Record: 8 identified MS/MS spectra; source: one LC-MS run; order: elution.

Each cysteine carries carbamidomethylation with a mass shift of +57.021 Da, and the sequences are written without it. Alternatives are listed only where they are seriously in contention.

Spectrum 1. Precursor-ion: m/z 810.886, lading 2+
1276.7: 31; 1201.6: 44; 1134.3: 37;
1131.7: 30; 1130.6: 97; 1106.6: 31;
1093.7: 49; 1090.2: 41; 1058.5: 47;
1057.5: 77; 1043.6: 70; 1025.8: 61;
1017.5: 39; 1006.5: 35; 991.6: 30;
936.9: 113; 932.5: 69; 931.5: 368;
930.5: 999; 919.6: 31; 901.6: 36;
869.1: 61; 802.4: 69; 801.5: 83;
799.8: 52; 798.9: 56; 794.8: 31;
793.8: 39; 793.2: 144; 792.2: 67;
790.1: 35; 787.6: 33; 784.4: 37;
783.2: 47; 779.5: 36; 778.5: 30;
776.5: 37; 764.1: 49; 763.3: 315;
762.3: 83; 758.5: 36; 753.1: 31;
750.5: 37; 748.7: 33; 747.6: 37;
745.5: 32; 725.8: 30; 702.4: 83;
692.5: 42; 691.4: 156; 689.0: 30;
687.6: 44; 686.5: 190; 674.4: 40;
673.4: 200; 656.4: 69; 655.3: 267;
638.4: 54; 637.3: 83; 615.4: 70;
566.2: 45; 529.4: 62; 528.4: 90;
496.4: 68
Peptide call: GSSSTASLPMSSPQQR
How sure: highly likely, 90%
Lower-ranked matches: none
Molecular formula: C64H109N21O26S
Theoretical neutral mass: 1619.7573 Da
Annotation:
528.4,y4
615.4,y5
673.4,b8-H2O
674.4,b8-H2O+i
686.5,y13-H2O(2+)
691.4,b8
692.5,b8+i
702.4,y6
919.6,b10
930.5,y8
931.5,y8+i
1006.5,b11
1043.6,y9
1093.7,b12
1130.6,y10
1131.7,y10+i
1201.6,y11

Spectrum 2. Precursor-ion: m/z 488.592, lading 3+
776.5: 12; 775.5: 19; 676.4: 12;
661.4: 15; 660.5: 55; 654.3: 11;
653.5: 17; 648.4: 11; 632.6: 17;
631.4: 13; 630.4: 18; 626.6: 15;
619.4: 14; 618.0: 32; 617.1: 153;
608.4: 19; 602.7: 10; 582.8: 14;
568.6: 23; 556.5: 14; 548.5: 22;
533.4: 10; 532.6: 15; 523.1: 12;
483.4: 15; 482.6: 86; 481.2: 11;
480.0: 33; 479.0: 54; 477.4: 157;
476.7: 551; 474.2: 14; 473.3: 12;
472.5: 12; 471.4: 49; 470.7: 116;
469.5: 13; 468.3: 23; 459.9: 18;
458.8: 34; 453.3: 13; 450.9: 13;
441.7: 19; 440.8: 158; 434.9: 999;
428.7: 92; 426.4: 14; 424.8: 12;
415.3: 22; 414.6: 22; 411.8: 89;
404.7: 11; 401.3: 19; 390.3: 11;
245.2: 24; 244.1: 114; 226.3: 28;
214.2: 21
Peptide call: GSSPSDRGTAFIIR
How sure: highly likely, 90%
Lower-ranked matches: none
Molecular formula: C62H102N20O21
Theoretical neutral mass: 1462.7528 Da
Annotation:
214.2,b3-H2O
411.8,y11(3+)
434.9,y12-H2O(3+)
440.8,y12(3+)
482.6,parent-H2O(3+)
548.5,y4
568.6,y10(2+)
617.1,y11(2+)
660.5,y12(2+)

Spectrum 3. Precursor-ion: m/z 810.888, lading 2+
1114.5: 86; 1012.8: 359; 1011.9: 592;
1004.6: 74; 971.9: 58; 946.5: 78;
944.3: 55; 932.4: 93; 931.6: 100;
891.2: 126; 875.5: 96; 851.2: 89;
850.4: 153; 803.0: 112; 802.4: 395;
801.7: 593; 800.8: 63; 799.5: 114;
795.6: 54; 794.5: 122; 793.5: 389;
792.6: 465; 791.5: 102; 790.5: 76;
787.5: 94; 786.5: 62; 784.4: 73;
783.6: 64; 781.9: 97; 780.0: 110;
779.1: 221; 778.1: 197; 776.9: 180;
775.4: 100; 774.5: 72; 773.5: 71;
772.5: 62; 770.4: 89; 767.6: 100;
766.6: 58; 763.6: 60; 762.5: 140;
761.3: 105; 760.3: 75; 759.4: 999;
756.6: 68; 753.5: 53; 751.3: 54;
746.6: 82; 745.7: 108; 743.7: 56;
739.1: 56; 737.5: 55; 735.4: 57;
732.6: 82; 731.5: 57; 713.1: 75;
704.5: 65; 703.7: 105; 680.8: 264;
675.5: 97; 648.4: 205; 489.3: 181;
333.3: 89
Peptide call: TLSGEEEAESVGVASR
How sure: highly likely, 90%
Lower-ranked matches: none
Molecular formula: C65H109N19O29
Theoretical neutral mass: 1619.7639 Da
Annotation:
333.3,y3
489.3,y5
675.5,y7
786.5,y8-H2O
801.7,parent-H2O(2+)
875.5,y9
946.5,b9
1004.6,y10
1114.5,b11-H2O

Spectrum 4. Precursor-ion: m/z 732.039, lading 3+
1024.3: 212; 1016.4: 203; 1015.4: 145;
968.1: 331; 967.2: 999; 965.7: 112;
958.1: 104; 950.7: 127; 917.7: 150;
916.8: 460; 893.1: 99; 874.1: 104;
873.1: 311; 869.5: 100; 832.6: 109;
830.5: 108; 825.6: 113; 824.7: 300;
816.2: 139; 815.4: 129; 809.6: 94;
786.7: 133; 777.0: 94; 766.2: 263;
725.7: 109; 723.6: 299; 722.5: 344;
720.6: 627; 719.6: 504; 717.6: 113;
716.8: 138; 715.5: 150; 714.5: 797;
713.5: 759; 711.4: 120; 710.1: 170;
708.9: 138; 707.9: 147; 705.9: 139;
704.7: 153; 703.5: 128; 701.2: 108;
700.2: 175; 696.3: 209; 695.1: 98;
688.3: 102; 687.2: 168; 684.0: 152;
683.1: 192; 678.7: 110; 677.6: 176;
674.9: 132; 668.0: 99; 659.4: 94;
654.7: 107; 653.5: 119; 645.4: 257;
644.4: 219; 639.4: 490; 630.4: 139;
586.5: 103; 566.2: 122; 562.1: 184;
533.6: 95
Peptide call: FNTSDVSAIEKDKEGIQNAK
How sure: almost certain, 99%
Lower-ranked matches: none
Molecular formula: C93H152N26O35
Theoretical neutral mass: 2193.0913 Da
Annotation:
630.4,y6 or y11(2+)
722.5,y13(2+)
815.4,y15(2+)
873.1,y16(2+)
916.8,y17(2+)
967.2,y18(2+)

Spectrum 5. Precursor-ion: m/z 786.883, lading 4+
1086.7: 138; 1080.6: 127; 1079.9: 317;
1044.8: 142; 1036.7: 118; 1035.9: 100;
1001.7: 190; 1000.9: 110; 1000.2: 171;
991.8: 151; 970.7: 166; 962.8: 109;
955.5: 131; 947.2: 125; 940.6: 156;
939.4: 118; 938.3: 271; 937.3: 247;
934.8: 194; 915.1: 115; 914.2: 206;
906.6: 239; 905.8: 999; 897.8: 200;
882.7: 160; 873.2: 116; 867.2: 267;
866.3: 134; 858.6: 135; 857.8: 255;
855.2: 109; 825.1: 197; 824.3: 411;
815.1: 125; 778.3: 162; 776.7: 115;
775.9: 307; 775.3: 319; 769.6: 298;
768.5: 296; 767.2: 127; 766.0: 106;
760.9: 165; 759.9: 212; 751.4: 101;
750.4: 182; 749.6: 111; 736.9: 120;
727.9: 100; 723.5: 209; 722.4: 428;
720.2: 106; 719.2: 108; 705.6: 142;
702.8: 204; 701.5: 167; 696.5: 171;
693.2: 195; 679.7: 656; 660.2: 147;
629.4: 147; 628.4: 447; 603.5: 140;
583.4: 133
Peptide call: YYQHLYSIHLAEQPEESTMQLADHIK
How sure: almost certain, 99%
Lower-ranked matches: none
Molecular formula: C141H210N36O44S
Theoretical neutral mass: 3143.5022 Da
Annotation:
583.4,y5
696.5,y6
824.3,y7 or b13(2+)
914.2,y16(2+)
955.5,y8 or b7
970.7,y17(2+)
1001.7,b16(2+)

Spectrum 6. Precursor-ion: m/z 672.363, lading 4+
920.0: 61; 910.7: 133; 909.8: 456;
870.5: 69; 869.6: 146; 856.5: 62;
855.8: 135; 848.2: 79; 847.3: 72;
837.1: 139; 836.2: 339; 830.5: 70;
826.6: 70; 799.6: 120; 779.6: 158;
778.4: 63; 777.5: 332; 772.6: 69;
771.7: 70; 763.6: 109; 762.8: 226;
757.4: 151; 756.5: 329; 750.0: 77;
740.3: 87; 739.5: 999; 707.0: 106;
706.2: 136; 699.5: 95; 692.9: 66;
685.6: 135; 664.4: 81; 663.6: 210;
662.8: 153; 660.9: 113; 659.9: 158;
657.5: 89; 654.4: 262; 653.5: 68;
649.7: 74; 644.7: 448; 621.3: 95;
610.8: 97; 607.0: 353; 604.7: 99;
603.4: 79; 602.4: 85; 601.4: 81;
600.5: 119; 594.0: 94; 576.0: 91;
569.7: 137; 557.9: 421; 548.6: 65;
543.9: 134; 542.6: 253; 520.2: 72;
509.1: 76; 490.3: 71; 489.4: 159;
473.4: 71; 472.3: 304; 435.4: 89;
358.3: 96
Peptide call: KQKIEGSEPTTPFNLFIGNLNPNK
How sure: highly likely, 90%
Lower-ranked matches: none
Molecular formula: C121H192N32O37
Theoretical neutral mass: 2685.4126 Da
Annotation:
358.3,y3
435.4,y8(2+)
472.3,y4
473.4,y4+i
509.1,y9(2+)
557.9,b15(3+)
600.5,b11(2+)
607.0,b16(3+)
644.7,b17(3+)
699.5,y6
739.5,b20(3+) or y7-NH3
756.5,y7
757.4,y7+i
777.5,b21(3+)
779.6,b14(2+)
836.2,b15(2+)
869.6,y8
870.5,y8+i
909.8,b16(2+)

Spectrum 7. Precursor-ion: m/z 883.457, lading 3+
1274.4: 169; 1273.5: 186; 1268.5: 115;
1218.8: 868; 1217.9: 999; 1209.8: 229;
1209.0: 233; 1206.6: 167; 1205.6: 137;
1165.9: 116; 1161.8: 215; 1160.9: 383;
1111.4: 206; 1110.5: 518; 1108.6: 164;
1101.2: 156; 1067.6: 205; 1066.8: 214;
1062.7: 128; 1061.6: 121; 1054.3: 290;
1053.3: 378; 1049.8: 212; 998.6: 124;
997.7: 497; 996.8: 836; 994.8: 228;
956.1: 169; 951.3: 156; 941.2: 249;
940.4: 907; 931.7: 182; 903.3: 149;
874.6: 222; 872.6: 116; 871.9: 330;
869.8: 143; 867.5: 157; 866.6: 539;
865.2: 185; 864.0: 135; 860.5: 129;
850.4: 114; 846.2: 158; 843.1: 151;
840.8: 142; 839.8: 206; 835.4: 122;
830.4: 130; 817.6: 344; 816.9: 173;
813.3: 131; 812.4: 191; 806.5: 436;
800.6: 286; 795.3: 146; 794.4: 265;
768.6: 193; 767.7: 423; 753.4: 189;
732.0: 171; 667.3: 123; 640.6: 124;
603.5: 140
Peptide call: LTNTNLLFVVAEKPLCSQCEVGR
How sure: almost certain, 99%
Lower-ranked matches: none
Molecular formula: C114H190N32O36S2
Theoretical neutral mass: 2647.3462 Da
Annotation:
667.3,y11(2+)
732.0,y12(2+)
753.4,b7-NH3
767.7,y13(2+)
816.9,y14(2+)
835.4,y7
866.6,y15(2+)
940.4,y16(2+)
951.3,b17(2+)
996.8,y17(2+)
1053.3,y18(2+)
1108.6,y9
1110.5,y19(2+)
1160.9,y20(2+)
1205.6,y10
1217.9,y21(2+)

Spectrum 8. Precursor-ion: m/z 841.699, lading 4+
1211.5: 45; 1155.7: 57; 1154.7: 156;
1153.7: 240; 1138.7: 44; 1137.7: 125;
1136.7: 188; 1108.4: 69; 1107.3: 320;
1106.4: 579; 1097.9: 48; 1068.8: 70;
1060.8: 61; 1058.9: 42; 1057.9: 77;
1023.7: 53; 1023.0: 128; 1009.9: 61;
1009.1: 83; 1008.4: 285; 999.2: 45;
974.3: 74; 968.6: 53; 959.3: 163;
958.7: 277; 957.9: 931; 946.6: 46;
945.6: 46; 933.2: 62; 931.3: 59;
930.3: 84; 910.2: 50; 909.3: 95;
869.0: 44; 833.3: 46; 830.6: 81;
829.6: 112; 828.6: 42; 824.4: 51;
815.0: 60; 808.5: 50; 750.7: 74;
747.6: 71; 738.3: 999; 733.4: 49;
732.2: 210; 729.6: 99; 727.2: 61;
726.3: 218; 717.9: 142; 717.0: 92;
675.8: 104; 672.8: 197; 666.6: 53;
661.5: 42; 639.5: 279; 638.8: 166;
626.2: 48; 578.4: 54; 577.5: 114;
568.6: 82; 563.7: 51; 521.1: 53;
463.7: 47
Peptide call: QGLYDRLPPLPVTPGMEGAGVVVAVGEGVSDRK
How sure: highly likely, 90%
Lower-ranked matches: none
Molecular formula: C148H243N41O46S
Theoretical neutral mass: 3362.7657 Da
Annotation:
577.5,b10(2+)
638.8,y20(3+)
661.5,y6
675.8,b12(2+)
726.3,b13(2+)
815.0,y17(2+)
829.6,b7-NH3 or y8-H2O
909.3,y19(2+)
946.6,y9
957.9,y20(2+)
1008.4,y21(2+)
1106.4,y23(2+)
1136.7,b10-NH3
1137.7,b10-NH3+i
1153.7,b10 or y24-H2O(2+)

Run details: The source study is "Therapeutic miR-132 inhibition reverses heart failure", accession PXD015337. Organism of origin: Rattus norvegicus. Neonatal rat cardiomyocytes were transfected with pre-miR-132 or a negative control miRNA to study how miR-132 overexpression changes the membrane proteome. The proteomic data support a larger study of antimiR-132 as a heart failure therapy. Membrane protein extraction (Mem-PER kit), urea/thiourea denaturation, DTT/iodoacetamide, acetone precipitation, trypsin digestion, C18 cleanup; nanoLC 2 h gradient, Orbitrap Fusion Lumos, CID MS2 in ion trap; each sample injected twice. Recorded for this sample: material: neonatal rat cardiomyocytes, membrane protein fraction. The digesting enzyme was trypsin. Spectrometer: Orbitrap Fusion Lumos. Fragment tolerance: 0.5 m/z.